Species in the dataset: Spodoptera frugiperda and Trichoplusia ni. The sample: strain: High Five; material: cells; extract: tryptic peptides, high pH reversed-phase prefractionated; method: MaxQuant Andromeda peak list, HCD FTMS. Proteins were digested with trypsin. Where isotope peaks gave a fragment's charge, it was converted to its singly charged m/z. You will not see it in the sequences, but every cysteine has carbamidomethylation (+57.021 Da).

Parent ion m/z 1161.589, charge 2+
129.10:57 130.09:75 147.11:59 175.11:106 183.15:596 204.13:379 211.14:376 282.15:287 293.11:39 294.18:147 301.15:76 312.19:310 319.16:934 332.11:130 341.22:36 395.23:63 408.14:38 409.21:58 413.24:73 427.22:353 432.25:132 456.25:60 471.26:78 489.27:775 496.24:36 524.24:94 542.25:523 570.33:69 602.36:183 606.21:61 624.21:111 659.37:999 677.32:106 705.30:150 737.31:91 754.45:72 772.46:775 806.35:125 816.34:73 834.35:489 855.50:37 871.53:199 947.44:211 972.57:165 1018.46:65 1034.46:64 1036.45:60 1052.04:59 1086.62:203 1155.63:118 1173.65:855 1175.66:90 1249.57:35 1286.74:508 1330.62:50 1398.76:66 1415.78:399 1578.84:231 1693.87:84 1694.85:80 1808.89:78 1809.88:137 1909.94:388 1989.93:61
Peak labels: y(1) +K 147.11, y(2) +G 204.13, y(3) +N(deam) 319.16, y(4) +I 432.25, y(5) +G 489.27, y(6) +L 602.36, y(7) +G 659.37, y(8) +L 772.46, y(9) +V 871.53, y(10) +T 972.57, y(11) +N 1086.62, y(12) +S 1173.65, y(13) +I 1286.74, y(14) +E 1415.78, y(15) +Y 1578.84, y(16) +D 1693.87, y(17) +D 1808.89, y(18) +T 1909.94, b(4) 413.24, b(9) 1036.45, y(1)-H2O 129.10, y(1)-NH3 130.09, y(3)-H2O 301.15, y(12)-H2O 1155.63, y(14)-NH3 1398.76, b(3)-H2O 282.15, b(4)-H2O 395.23, a(2) 175.11, int PI-CO 183.15, int PI 211.14, int YE 293.11, int TPI-H2O 294.18, int TPI 312.19, int TDD 332.11, int LGLG 341.22, int DYE 408.14, int PITD 427.22, int PITDD 542.25
First choice: TTPITDDYEISNTVLGLGIN(deam)GK
Conf.: 99%
Modifications: deamidation on N20
Chemical formula: C101H164N24O38
Theoretical neutral mass: 2321.1638 Da
Cleavages seen: 18 of 21